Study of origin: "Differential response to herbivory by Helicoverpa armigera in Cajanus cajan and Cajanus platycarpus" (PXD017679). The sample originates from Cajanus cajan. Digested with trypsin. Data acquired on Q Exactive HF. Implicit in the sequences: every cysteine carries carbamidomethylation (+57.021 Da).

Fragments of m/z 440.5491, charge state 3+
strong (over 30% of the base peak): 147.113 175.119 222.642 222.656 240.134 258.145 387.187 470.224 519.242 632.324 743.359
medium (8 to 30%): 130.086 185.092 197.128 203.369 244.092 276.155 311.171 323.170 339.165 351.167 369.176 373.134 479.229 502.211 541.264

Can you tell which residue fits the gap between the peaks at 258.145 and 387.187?
For a gap of 129.042, the match is glutamate (E), with residue mass 129.043.

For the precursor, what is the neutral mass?
That works out to 1318.625 Da: (m/z − 1.00728) × 3.

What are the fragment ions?
519.242: y4
387.187: b3
632.324: y5
258.145: b2
240.134: b2-H2O
147.113: y1
470.224: b4-H2O
743.359: y6-H2O
373.134: internal-NEE
502.211: y4-NH3
276.155: y2
130.086: y1-NH3
244.092: internal-NE
369.176: b3-H2O
185.092: b3-H2O(2+)
541.264: b5-H2O

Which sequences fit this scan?
- EKETAELNEEK - very high, 99%

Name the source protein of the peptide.
Laminin-like protein epi-1 (KK1_021686, A0A151TM15), residues 494 to 504.

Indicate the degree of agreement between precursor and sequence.
The computed m/z is 440.5490; the error is therefore +0.2 ppm.